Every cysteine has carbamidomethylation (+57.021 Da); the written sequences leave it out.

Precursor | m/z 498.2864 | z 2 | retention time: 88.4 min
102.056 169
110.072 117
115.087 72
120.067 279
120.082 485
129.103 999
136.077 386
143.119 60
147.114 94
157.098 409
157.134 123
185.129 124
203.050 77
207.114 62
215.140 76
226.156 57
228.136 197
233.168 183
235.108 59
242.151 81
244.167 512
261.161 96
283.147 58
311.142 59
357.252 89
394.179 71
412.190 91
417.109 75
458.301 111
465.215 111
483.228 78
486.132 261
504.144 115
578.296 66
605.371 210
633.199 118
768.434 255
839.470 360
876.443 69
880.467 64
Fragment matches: y(1) +K (147.11), y(2) +P (244.17), y(3) +L (357.25), y(4) +T (458.30), y(5) +F (605.37), y(6) +Y (768.43), y(7) +A (839.47), b(1) +(+43.01)-I (157.10), b(2) +A (228.14), y(2)-H2O (226.16), a(1) (129.10), int AY-CO (207.11), int TL (215.14), int AY (235.11), int YF-CO (283.15), int YF (311.14), int YFT-H2O (394.18), int YFT (412.19), int AYFT (483.23), F immonium (120.08), Y immonium (136.08)
Peptide: (+43.01)-IAYFTLPK
Estimated confidence: 99%
Next best: -
Modified residues: carbamylation on the N-terminus
Molecular formula: C49H74N10O12
Calculated mass: 994.5488 Da
Backbone bonds with an ion: 7 of 7
Protein: Regulator of nonsense transcripts 1 (UPF1, Q92900)
Residues: 342-349

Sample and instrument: Material from Homo sapiens was analysed. The sample: extract: whole proteome; method: triplex SILAC (light/medium/heavy), basic reversed-phase fractionation, Q Exactive; silac mix: light DMSO, medium lenalidomide 1 uM, heavy lenalidomide 10 uM; fraction: 21. The protease here was trypsin. Peptide fragmentation: HCD.